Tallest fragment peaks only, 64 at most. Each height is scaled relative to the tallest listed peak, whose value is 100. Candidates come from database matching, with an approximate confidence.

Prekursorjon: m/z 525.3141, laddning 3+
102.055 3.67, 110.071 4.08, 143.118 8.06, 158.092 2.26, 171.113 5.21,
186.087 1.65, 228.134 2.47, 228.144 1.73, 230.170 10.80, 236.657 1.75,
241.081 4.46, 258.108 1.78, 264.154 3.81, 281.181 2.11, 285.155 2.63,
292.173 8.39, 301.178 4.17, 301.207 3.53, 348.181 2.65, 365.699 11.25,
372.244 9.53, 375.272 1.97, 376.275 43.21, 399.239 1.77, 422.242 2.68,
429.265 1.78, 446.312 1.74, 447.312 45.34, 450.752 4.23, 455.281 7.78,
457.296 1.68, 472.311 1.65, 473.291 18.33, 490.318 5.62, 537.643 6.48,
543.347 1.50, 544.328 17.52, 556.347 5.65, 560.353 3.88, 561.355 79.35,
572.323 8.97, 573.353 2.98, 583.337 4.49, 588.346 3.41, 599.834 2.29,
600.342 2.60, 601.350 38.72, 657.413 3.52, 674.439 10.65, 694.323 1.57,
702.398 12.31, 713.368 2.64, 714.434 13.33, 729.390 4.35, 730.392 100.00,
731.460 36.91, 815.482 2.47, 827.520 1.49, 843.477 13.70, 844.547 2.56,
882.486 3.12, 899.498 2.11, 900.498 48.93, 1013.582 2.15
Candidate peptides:
  [+229.1629]-AATQELGLNAK[+229.1629] | secure
PTMs: a TMT 6/10/11-plex tag on the N-terminus and a TMT 6/10/11-plex tag on K11 | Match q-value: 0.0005 | Protein's organism: Chaetomium thermophilum | Order not fixed by the main ion series: none
Explained peaks: immonium E at 102.055, internal LG-CO at 143.118, internal NA-CO at 158.092, internal LG at 171.113, internal NA at 186.087, internal LN at 228.134, cleaved tag at 230.170, internal QE at 258.108, y3 2+ at 281.181, internal GLN at 285.155, b1 at 301.207, b2 at 372.244, y1 at 376.275, y2 at 447.312, b3-H2O at 455.281, b3 at 473.291, y3-H2O at 543.347, y3-NH3 at 544.328, y3 at 561.355, a4 at 573.353, b4-H2O at 583.337, b4 at 601.350, y4-NH3 at 657.413, y4 at 674.439, a5 at 702.398, b5-NH3 at 713.368, y5-NH3 at 714.434, b5 at 730.392, y5 at 731.460, a6 at 815.482, y6-NH3 at 827.520, b6 at 843.477, y6 at 844.547, b7-H2O at 882.486, b7 at 900.498, b8 at 1013.582

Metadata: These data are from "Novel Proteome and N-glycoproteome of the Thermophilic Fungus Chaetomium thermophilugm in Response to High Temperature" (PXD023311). The sample was sourced from Thermochaetoides thermophila. Sample details: strain: CGMCC 3.17990; material: mycelium; medium: CCM medium; time: 3 days growth; temperature: 30, 50 and 55 °C mixed in one TMT set; fraction: 5. enzyme=trypsin. Fragmentation by HCD; spectra measured on Q Exactive Plus.